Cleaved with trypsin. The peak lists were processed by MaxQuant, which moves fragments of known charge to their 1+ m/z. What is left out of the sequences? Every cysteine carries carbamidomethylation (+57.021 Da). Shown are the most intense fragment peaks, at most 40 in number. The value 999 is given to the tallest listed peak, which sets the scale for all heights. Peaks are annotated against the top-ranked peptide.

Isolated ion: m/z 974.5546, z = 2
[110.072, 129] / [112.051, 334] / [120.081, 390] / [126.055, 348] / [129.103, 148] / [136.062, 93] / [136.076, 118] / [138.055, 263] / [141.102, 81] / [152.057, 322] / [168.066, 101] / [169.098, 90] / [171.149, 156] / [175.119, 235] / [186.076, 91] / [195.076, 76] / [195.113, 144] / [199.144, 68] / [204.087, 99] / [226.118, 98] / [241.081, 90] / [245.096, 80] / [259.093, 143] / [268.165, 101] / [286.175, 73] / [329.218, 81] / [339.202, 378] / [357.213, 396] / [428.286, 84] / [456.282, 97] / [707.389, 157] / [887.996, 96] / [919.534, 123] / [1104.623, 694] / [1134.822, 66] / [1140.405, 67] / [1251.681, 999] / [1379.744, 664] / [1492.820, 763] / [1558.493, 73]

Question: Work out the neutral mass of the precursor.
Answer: 1947.095 Da, obtained as 2 × (m/z − 1.00728).

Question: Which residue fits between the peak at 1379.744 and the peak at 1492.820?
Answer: Subtraction gives 113.076, which matches the residue mass of leucine or isoleucine (L/I) (113.084).

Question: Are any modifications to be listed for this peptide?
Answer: No, there is none to report.

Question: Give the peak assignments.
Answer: imm F (120.081); a2 (171.149); y1 (175.119); b2 (199.144); b3-H2O (268.165); b3 (286.175); a4 (329.218); b4-H2O (339.202); b4 (357.213); a5 (428.286); b5 (456.282); y5 (707.389); y7 (919.534); y9 (1104.623); y10 (1251.681); y11 (1379.744); y12 (1492.820)

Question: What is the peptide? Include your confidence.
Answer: VVSAVLQFGQLVFKQER [0.99]